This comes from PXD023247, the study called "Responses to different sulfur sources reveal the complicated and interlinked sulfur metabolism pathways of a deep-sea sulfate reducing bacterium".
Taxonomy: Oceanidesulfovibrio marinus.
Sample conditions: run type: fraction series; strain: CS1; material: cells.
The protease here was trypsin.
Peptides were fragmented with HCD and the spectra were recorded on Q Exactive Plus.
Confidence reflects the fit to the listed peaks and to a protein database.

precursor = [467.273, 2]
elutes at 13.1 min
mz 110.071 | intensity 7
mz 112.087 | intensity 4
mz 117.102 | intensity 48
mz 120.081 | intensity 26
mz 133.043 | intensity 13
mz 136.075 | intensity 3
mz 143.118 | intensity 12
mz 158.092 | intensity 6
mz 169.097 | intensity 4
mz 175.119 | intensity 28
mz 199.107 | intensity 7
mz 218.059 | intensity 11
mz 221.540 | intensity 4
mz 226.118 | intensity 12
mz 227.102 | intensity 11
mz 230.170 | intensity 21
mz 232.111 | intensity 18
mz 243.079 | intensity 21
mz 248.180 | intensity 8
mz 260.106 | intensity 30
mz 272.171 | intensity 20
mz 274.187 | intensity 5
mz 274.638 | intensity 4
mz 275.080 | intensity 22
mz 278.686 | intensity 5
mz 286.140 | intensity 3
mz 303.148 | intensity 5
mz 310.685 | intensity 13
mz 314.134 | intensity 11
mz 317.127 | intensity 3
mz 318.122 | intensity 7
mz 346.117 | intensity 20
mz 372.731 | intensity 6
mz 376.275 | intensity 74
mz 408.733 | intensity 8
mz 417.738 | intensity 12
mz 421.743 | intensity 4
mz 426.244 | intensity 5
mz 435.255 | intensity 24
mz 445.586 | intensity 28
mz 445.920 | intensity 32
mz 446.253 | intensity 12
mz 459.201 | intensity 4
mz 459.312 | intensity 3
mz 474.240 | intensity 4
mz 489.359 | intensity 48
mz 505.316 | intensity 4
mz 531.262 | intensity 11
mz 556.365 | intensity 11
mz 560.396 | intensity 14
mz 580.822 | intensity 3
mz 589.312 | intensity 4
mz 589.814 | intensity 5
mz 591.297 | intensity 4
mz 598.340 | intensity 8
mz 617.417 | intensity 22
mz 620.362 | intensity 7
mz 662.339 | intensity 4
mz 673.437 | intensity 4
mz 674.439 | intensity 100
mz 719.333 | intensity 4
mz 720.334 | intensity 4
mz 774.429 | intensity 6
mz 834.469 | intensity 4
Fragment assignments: 133.04 immonium C(cam); 230.17 whole tag; 232.11 a_2; 260.11 b_2; 275.08 int(C[+57.0215]GG); 317.13 b_3; 346.12 int(C[+57.0215]GGA); 376.28 y_1; 417.74 y_6++; 489.36 y_2; 560.40 y_3; 617.42 y_4; 674.44 y_5; 834.47 y_6
Leading candidate: VC[+57.0215]GGALK[+229.1629]
Confidence: secure, 99%
PTMs: carbamidomethylation on C2 and a TMT 6/10/11-plex tag on K7; Theoretical neutral mass: 932.5316 Da; Share of listed intensity explained: 45%; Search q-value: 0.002; Source protein: Adenylate kinase (adk, A0A6P1ZIH6); Residues: 153-159; Protein's organism: Oceanidesulfovibrio marinus; Residues the ladder does not order: none